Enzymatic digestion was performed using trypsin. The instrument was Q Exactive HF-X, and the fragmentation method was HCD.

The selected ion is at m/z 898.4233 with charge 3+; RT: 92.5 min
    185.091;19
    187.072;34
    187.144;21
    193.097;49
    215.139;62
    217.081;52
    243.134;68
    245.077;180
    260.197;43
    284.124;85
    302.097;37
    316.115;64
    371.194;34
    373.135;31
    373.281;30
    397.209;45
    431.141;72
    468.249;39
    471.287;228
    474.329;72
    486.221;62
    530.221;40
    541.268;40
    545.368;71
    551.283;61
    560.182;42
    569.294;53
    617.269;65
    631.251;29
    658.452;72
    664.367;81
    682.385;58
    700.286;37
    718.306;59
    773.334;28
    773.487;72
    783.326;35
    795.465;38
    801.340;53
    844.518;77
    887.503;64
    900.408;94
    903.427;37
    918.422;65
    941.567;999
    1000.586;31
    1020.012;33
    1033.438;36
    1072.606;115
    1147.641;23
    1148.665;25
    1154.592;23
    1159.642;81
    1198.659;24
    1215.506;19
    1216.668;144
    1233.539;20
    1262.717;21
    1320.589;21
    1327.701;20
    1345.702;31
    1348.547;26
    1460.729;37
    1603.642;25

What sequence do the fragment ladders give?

Converting the precursor at m/z 898.4233 (3+) to neutral mass gives 2692.248 Da.

The y ions, taken from the C-terminus, build up from water plus a proton (19.018):
y2 260.197: +241.179 = a gap that may be K + L/I (this step gives no order)
y3 373.281: +113.084 = L/I
y4 474.329: +101.048 = T
y5 545.368: +71.039 = A
y6 658.452: +113.084 = L/I
y7 773.487: +115.035 = D
y8 844.518: +71.031 = A
y9 941.567: +97.049 = P
y10 1072.606: +131.039 = M
y11 1159.642: +87.036 = S
y12 1216.668: +57.026 = G
y13 1345.702: +129.034 = E
y14 1460.729: +115.027 = D
Interval from the last y ion to the full peptide (MH+): 1232.53 = an open gap

b ions: N-terminus first, starting mass one proton (1.007):
b2 243.134: +242.127 = a gap that may be E + L/I, or K + N (this step gives no order)
b3 371.194: +128.060 = Q
b4 486.221: +115.027 = D
b5 617.269: +131.048 = M
b6 718.306: +101.037 = T
b8 918.422: +200.116 = a gap that may be L/I + S, or T + V (this step gives no order)
b9 1033.438: +115.016 = D
b ion 1348.547: +315.109 = a gap that may be E + W (this step gives no order)

Given the precursor mass, the b ion at 1033.438 and the y ion at 1460.729 break bonds that are 200.10 apart: a gap that may be A + E (this step gives no order)

Result: [242.127]QDMT[200.116]D[200.10]DEGSMPADLATL[241.179], incomplete where a mass is shown. Read L as L or I.

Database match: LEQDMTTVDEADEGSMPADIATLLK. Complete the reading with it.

242.127 = LE (calculated 242.127)
200.116 = TV (calculated 200.116)
200.10 = EA (calculated 200.080)
241.179 = LK (calculated 241.179)
Calculated mass 2692.246 Da; observed 2692.248 Da.

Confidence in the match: 99%
Labelled peaks:
mz,ion
187.072,internal AD
187.144,y3++
215.139,a2
217.081,internal DE-CO
243.134,b2
245.077,internal DE
260.197,y2
284.124,internal PAD
302.097,internal DEG
316.115,internal DEA
371.194,b3
373.135,internal EQD
373.281,y3
397.209,internal PADI
431.141,internal DEAD
468.249,internal PADIA
471.287,y9++
474.329,y4
486.221,b4
545.368,y5
569.294,internal PADIAT
617.269,b5
658.452,y6
718.306,b6
773.487,y7
801.340,b7-H2O
844.518,y8
900.408,b8-H2O
918.422,b8
941.567,y9
1033.438,b9
1072.606,y10
1159.642,y11
1198.659,y12-H2O
1215.506,b11-H2O
1216.668,y12
1233.539,b11
1327.701,y13-H2O
1345.702,y13
1348.547,b12
1460.729,y14
1603.642,b15-H2O